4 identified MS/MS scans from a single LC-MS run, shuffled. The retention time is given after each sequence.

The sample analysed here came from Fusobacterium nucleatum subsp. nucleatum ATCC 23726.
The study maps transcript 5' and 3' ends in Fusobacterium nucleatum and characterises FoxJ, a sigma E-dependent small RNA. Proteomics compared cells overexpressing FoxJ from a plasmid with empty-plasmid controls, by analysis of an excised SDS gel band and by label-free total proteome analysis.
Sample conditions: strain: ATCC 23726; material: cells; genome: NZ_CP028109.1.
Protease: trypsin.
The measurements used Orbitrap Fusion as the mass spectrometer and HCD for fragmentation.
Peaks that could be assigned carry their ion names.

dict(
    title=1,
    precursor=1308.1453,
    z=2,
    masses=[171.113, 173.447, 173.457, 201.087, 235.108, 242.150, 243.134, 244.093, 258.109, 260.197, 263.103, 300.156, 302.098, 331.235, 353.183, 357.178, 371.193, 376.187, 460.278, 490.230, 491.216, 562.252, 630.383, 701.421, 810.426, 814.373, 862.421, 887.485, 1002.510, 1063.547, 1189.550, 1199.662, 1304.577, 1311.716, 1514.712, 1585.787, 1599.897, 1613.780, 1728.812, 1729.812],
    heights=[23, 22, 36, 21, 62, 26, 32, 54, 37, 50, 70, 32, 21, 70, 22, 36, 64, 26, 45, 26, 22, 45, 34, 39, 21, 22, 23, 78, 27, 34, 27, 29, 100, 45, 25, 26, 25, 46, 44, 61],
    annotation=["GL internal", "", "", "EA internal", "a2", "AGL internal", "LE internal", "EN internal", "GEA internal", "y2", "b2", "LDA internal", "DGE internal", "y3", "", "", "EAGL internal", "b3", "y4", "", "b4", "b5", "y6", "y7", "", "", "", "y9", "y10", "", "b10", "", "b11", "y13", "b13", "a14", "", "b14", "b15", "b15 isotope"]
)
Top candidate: DFLDALDENRDPLVDGEAGLEAIK
Estimated confidence: confident, 99%
RT: 115.3 min

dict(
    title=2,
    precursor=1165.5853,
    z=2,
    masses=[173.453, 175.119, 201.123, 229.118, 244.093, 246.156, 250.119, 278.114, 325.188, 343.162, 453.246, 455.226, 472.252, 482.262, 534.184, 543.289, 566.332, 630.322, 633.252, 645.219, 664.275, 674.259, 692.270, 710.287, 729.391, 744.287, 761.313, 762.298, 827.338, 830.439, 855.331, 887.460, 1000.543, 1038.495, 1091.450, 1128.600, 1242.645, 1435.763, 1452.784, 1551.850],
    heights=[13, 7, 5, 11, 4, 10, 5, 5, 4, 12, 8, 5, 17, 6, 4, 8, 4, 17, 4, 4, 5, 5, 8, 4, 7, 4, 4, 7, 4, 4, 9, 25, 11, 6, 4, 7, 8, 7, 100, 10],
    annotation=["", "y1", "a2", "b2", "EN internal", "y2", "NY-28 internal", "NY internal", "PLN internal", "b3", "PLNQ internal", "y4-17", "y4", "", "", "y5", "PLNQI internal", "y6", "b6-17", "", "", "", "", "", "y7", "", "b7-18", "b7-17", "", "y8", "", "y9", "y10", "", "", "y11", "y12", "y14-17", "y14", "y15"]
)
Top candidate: VENYGSEVPLNQIGTVSAPEAR
Estimated confidence: confident, 99%
RT: 84.4 min

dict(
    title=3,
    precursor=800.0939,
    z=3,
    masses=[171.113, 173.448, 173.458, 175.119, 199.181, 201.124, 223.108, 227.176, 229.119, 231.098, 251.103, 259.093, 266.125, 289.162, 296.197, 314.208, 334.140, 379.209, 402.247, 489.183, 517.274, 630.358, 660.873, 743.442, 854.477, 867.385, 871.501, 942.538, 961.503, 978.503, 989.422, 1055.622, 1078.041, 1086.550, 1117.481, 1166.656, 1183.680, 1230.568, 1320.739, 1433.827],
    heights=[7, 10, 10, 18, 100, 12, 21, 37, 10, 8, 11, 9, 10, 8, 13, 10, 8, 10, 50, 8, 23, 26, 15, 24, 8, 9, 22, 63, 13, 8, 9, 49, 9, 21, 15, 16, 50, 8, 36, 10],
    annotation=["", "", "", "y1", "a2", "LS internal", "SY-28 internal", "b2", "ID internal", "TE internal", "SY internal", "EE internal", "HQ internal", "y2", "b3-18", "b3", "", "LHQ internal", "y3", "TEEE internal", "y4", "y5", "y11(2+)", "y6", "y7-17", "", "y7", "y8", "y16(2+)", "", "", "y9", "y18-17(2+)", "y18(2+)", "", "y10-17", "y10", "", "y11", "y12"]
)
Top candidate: LLSYTEEELHQIAQLIDINR
Estimated confidence: confident, 99%
RT: 131.0 min

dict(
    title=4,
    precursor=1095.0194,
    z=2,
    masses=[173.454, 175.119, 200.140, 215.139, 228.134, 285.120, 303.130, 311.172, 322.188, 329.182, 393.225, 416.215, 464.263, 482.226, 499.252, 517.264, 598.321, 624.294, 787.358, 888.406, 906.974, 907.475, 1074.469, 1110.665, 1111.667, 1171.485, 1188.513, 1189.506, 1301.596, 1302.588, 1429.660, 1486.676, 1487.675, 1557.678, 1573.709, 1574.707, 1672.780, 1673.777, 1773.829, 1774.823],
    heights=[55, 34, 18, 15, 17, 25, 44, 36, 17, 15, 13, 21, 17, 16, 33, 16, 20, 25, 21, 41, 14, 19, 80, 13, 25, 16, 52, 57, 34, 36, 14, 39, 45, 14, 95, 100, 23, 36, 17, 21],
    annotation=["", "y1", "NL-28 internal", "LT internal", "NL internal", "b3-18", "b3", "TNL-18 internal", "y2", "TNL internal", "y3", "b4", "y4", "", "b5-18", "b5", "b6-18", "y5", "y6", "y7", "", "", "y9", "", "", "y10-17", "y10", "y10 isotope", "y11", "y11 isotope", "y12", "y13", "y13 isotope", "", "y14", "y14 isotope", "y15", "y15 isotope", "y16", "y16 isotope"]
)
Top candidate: STNLTVSGQLNGETYC(+57.02)AAFR
Estimated confidence: confident, 99%
RT: 85.3 min